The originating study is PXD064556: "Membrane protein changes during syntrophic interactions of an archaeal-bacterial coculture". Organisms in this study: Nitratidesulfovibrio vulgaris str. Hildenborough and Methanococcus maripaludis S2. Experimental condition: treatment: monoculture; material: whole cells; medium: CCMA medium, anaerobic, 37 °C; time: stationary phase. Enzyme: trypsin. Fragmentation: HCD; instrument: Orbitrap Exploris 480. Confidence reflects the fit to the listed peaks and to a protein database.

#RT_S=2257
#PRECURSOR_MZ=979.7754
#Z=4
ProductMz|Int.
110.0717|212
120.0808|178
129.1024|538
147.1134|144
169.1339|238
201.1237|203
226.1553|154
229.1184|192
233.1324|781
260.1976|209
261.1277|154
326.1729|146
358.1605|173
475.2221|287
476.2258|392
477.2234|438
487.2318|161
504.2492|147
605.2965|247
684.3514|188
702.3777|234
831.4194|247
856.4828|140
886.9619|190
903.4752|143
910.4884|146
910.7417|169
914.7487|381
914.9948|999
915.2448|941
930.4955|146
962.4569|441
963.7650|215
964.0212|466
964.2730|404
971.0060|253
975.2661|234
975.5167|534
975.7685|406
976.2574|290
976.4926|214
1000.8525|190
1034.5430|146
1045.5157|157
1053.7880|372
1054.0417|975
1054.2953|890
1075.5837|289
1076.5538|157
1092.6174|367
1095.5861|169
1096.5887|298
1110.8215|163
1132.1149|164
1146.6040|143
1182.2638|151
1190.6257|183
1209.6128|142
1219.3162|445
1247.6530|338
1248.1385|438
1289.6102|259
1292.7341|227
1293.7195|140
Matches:
- M[Oxidation]IPKEEIMGIFEKYNKDEVTIVTVGSHTSLHILK, 50%
- MIPKEEIM[Oxidation]GIFEKYNKDEVTIVTVGSHTSLHILK, 10%
Peaks accounted for for the first candidate:
m/z 110.0717: imm(H)
m/z 120.0808: imm(F)
m/z 129.1024: y1-H2O
m/z 147.1134: y1
m/z 233.1324: a2
m/z 260.1976: y2
m/z 261.1277: b2
m/z 914.7487: y32^4+
m/z 914.9948: y32^4+ iso1
m/z 915.2448: y32^4+ iso2
m/z 975.2661: parent-H2O^4+
m/z 975.5167: parent-NH3^4+
m/z 975.7685: parent-NH3^4+ iso1
m/z 1045.5157: b9
m/z 1075.5837: y10-NH3
m/z 1092.6174: y10
m/z 1219.3162: y32^3+
m/z 1292.7341: y12